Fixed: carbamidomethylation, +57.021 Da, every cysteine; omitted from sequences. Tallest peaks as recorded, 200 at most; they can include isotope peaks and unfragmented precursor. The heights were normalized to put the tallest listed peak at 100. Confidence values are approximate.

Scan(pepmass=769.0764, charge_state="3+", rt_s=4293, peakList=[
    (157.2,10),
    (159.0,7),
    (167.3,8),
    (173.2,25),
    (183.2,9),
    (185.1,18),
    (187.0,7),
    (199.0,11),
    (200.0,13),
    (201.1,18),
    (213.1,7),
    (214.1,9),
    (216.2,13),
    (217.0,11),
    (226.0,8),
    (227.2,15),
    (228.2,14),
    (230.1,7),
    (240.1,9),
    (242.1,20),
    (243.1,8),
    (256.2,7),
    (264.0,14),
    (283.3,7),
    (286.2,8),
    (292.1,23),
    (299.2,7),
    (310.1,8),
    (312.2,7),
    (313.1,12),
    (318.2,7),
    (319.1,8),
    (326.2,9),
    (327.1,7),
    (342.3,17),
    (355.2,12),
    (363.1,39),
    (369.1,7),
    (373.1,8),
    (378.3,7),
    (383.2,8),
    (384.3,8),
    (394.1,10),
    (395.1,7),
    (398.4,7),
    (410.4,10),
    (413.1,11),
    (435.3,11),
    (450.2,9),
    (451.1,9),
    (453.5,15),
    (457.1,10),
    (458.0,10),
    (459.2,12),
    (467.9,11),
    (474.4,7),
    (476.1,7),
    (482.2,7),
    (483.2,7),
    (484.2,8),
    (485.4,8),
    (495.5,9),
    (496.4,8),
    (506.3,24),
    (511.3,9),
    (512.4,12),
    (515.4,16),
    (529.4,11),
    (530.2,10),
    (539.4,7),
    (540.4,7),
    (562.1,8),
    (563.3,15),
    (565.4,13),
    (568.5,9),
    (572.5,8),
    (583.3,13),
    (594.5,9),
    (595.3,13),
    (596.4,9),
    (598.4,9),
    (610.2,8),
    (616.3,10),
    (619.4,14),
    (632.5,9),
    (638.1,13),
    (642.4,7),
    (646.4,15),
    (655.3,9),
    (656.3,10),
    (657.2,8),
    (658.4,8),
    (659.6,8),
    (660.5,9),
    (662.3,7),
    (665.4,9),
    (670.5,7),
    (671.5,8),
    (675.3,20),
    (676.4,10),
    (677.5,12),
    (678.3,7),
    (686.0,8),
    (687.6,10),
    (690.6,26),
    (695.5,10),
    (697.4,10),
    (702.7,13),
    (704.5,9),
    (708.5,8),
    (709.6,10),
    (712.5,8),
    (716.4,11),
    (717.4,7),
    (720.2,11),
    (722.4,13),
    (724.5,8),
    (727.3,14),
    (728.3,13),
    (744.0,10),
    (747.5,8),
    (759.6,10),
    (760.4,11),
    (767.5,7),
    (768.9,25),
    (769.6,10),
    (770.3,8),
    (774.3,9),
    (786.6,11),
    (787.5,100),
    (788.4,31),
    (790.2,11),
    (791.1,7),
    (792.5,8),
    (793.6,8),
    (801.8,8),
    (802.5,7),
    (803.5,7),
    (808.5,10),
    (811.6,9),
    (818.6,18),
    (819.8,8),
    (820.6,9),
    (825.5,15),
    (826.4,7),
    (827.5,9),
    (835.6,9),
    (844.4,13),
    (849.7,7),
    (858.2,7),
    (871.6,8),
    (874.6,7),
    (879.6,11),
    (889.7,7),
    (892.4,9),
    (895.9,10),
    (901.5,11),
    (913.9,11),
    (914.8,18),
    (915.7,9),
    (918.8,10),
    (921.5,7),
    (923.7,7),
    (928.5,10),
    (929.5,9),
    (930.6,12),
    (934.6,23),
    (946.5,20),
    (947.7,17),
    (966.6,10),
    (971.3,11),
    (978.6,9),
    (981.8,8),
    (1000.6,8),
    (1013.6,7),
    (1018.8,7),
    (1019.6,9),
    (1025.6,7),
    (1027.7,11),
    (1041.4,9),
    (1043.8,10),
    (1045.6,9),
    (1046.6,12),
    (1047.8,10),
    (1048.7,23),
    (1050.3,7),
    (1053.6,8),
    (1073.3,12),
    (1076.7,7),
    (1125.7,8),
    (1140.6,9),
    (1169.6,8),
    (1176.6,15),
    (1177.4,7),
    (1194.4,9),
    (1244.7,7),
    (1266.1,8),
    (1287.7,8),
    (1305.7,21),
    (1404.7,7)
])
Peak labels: 185.1 [y1] | 435.3 [y3] | 506.3 [y4] | 619.4 [y5] | 787.5 [y7] | 934.6 [y8] | 1048.7 [y9] | 1176.6 [y10] | 1305.7 [y11] | 1404.7 [y12] | 759.6 [y13^2+] | 1073.3 [y19^2+] | 292.1 [b2] | 363.1 [b3] | 675.3 [b6] | 901.5 [b8] | 1000.6 [b9] | 565.4 [b10^2+] | 808.5 [b14^2+] | 760.4 [a7 or b13^2+] | 676.4 [b6 13C] | 1177.4 [y10 13C]
Proposed sequence: CMALAQLLVEQNFPAIAIHR[+10.0083]
Match confidence: high, 99%
PTMs: a heavy SILAC label on R20 | Molecular formula: C96[13C]6H167N25[15N]4O27S2 | Calculated mass: 2304.2110 Da | Explained intensity: 20% | Cleavages seen: 16 of 19 | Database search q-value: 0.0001 | Protein match: ATP-dependent RNA helicase DDX39A (DDX39A, O00148) | Location: 299-318 | Measured neutral mass: 2304.207 Da | Order not fixed by the main ion series: L4-Q6, I18-H19

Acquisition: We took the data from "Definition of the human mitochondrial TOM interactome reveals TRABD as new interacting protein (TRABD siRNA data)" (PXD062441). Origin (species): Homo sapiens. Conditions of this sample: strain: HEK293 Flp-In T-REx; material: whole cell lysate; medium: SILAC DMEM high glucose with 10% dialyzed FBS; time: 72 h after siRNA transfection; silac mix: TRABD siRNA versus non-targeting siRNA. The digesting enzyme was trypsin. The instrument in this experiment was Orbitrap Ascend; ions were fragmented by HCD. Fragment m/z values are accurate only to about 0.5.